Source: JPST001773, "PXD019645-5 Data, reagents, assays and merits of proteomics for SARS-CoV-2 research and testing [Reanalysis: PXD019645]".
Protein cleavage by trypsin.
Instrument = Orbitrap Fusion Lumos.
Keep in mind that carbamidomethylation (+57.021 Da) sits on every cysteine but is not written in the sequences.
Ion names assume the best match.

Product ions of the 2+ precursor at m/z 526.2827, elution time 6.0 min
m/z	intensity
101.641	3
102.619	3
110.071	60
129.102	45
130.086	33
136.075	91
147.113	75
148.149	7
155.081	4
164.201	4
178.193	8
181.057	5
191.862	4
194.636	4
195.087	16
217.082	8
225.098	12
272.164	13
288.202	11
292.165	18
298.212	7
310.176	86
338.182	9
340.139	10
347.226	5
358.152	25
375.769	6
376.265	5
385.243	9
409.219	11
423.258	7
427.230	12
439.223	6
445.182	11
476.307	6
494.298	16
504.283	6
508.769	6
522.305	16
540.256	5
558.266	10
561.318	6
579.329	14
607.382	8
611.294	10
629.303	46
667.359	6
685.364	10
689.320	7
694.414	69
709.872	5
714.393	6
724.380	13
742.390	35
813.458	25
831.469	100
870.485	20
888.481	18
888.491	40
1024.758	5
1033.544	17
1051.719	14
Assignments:
147.113  y1+ +K
310.176  y2+ +Y
423.258  y3+ +L
494.298  y4+ +A
607.382  y5+ +L
694.414  y6+ +S
831.469  y7+ +H
888.491  y8+ +G
358.152  b3+ +YGH
445.182  b4+ +S
558.266  b5+ +L
629.303  b6+ +A
742.390  b7+ +L
129.102  y1-H2O+
130.086  y1-NH3+
292.165  y2-H2O+
813.458  y7-H2O+
870.485  y8-H2O+
340.139  b3-H2O+
540.256  b5-H2O+
611.294  b6-H2O+
724.380  b7-H2O+
714.393  a7+
195.087  int. GH
225.098  int. HS
298.212  int. LAL
338.182  int. HSL
385.243  int. SLAL
409.219  int. HSLA
110.071  imm H
136.075  imm Y
Proposed sequence: YGHSLALYK, 99%
PTMs: none; Precursor error: +1.0 ppm; Bonds covered: 8 of 8; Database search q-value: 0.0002; Neutral mass: 1050.551 Da; Stretches of unproven order: none